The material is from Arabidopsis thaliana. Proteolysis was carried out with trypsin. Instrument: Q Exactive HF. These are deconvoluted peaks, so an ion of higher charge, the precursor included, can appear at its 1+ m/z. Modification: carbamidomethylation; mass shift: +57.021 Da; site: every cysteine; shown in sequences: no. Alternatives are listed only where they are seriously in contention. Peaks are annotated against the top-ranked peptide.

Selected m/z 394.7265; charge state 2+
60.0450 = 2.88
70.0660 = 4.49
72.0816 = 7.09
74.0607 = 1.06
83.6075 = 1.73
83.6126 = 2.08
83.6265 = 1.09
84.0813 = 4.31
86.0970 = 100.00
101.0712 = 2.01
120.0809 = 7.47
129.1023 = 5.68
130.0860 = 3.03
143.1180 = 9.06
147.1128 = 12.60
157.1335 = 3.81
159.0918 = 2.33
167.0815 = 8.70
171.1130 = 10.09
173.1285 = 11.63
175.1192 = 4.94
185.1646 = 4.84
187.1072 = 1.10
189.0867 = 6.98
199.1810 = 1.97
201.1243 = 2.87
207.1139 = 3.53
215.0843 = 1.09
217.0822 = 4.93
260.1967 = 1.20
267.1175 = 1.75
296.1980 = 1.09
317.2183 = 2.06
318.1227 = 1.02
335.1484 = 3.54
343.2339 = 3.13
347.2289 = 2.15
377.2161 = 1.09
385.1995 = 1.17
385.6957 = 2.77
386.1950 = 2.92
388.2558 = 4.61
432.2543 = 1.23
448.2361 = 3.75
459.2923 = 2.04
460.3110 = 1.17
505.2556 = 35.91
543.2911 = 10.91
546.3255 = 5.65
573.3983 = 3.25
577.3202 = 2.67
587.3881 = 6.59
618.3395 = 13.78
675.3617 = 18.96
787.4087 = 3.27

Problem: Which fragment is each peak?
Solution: 86.10 [Imm-L/I], 143.12 [a2], 171.11 [b2], 175.12 [y1], 318.12 [y2-NH3], 335.15 [y2], 448.24 [y3], 505.26 [y4], 618.34 [y5], 675.36 [y6]

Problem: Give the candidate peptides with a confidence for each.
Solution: {"LGIGLCR": "confident"}

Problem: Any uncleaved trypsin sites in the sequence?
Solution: Zero missed sites.

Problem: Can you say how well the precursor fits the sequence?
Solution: Since the calculated m/z is 394.7260, the error works out to +1.3 ppm.